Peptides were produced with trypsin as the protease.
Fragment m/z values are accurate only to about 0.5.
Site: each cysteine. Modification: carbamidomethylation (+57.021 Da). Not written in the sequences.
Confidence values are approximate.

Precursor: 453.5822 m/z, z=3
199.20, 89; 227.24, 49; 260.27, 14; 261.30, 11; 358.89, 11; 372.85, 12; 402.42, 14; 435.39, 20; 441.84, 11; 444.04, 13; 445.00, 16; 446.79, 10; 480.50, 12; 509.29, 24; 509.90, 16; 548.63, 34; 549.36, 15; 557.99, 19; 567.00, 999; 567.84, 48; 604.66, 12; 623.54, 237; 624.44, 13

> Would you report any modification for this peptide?
No, nothing to report.

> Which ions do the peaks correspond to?
509.29 = y9++ | 567.00 = y10++ +D | 623.54 = y11++ +L | 227.24 = b2 +LL | 199.20 = a2

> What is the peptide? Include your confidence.
LLDDVSHVYGLK (0.99)

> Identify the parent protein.
Adenylate kinase isoenzyme 5 (A0A8W8NMC4), residues 56 to 67; the same sequence is also encoded elsewhere (other genes: 1).

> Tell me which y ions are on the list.
y9, y10 and y11.

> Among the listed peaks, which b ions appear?
b2.